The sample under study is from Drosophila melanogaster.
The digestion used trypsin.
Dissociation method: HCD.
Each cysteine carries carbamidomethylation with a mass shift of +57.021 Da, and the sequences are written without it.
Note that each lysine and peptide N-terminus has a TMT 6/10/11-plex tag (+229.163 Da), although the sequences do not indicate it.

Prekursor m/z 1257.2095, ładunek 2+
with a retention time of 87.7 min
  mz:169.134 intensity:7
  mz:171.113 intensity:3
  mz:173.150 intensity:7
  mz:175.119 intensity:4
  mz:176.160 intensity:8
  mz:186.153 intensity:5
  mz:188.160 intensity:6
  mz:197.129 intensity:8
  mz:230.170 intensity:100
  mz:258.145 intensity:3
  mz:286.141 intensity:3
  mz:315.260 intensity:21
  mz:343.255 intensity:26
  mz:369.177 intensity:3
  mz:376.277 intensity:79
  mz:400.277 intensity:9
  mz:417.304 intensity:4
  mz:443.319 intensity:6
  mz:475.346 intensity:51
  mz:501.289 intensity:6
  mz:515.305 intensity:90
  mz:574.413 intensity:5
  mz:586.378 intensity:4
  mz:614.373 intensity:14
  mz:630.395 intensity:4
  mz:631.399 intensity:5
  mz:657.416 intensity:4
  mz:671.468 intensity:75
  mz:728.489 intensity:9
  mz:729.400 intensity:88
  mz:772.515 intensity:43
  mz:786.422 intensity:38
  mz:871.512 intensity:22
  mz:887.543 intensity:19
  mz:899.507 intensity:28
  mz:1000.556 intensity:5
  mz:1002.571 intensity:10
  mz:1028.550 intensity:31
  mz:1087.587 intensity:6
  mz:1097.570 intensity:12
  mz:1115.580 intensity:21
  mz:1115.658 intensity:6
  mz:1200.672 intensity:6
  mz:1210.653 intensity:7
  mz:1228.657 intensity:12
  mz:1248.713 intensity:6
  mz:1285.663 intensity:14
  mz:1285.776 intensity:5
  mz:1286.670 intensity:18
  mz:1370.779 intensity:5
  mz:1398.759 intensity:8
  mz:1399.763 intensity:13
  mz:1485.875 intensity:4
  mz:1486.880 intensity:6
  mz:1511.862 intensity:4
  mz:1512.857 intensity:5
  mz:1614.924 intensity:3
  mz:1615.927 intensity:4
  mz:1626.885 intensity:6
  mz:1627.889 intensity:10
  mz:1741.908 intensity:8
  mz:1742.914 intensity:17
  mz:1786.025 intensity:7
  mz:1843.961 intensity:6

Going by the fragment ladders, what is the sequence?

The precursor is at m/z 1257.2095, its charge is 2+, and its neutral mass is 2512.404 Da.

y ladder as read from the C-terminus, with water plus a proton (19.018) as the base:
y1 376.277: +357.259 = K(+229.16)
y2 475.346: +99.069 = V
y3 574.413: +99.067 = V
y4 671.468: +97.055 = P
y5 772.515: +101.047 = T
y6 887.543: +115.028 = D
y7 1002.571: +115.028 = D
y8 1115.658: +113.087 = L/I
y? 1485.875: +370.217 = residues not identified by this step
y? 1614.924: +129.049 = E
What remains between the final y ion and the whole peptide (MH+)? 898.49 = residues not identified by this step

b ladder (N-terminus first), start = proton (1.007):
b1 343.255: +342.248 = L/I with the terminal +229.16
b2 400.277: +57.022 = G
b3 515.305: +115.028 = D
b4 614.373: +99.068 = V
b5 729.400: +115.027 = D
b6 786.422: +57.022 = G
b7 899.507: +113.085 = L/I
b8 1028.550: +129.043 = E
b9 1115.580: +87.030 = S
b10 1228.657: +113.077 = L/I
b? 1511.862: +283.205 = residues not identified by this step
b? 1626.885: +115.023 = D
b? 1741.908: +115.023 = D

b 1228.657 plus y 1115.658 differs from the neutral mass plus two protons by 170.10 = a gap that fits A + V, or G + L/I (order open)

Partial sequence: LGDVDGLESL(170.10 Da)LDDTPVVK. I and L are not distinguished.

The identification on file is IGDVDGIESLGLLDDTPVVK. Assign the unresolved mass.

170.10 = GL (calculated 170.106)
Calculated mass 2512.404 Da; observed 2512.404 Da.

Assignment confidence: 99%
Peak assignments: internal PV-CO = 169.134, internal GI = 171.113, internal PV = 197.129, intact tag = 230.170, internal SLG = 258.145, internal DGI = 286.141, a_1+ = 315.260, b_1+ = 343.255, y_1+ = 376.277, b_2+ = 400.277, y_2+ = 475.346, b_3+ = 515.305, y_3+ = 574.413, a_4+ = 586.378, b_4+ = 614.373, y_4+ = 671.468, b_5+ = 729.400, y_5+ = 772.515, b_6+ = 786.422, a_7+ = 871.512, y_6+ = 887.543, b_7+ = 899.507, a_8+ = 1000.556, y_7+ = 1002.571, b_8+ = 1028.550, a_9+ = 1087.587, b_9-H2O+ = 1097.570, b_9+ = 1115.580, y_8+ = 1115.658, a_10+ = 1200.672, b_10-H2O+ = 1210.653, b_10+ = 1228.657, y_12+ = 1485.875, y_12+ iso1 = 1486.880, b_13+ = 1511.862, b_13+ iso1 = 1512.857, y_13+ = 1614.924, y_13+ iso1 = 1615.927, b_14+ = 1626.885, b_14+ iso1 = 1627.889, b_15+ = 1741.908